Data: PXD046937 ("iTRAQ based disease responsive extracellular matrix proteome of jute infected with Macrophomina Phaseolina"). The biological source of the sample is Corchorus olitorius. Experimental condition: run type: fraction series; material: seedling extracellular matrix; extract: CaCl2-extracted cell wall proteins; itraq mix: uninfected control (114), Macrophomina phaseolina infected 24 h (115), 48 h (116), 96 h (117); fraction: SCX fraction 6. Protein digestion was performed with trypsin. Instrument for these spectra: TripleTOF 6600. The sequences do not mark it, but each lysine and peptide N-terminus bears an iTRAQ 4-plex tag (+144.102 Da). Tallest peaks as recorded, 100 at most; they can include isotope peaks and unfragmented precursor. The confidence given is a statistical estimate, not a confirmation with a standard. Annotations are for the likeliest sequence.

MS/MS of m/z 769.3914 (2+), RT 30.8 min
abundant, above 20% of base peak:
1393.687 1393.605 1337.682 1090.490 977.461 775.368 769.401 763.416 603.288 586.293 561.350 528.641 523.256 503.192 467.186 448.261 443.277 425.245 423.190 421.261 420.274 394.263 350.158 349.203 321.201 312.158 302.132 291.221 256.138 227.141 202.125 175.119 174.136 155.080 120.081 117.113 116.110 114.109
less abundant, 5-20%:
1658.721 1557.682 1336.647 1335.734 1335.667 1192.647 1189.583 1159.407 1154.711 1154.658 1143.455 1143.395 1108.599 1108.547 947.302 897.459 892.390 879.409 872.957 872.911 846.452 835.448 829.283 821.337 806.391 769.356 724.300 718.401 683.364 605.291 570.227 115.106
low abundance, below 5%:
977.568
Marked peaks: 175.12 (y1), 775.37 (y6), 977.46 (y8), 1090.49 (y9), 1189.58 (y10), 1336.65 (y11), 202.13 (b1), 349.20 (b2), 448.26 (b3), 561.35 (b4), 763.42 (b6), 586.29 (y10-H2O++), 174.14 (a1), 321.20 (a2), 420.27 (a3), 120.08 (F immonium), 114.11 (tag reporter), 115.11 (tag reporter), 116.11 (tag reporter), 117.11 (tag reporter)
Call: GFVISDWEGIDR
How sure: 0.99
Mods: only the fixed ones
Molecular formula: C67[13C]3H104N17[15N]O21
Theoretical neutral mass: 1536.7694 Da
Matched intensity: 51%
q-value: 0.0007
Protein's organism: Corchorus olitorius
Measured neutral mass: 1536.768 Da
Order not fixed by the main ion series: S5-D6, W7-D11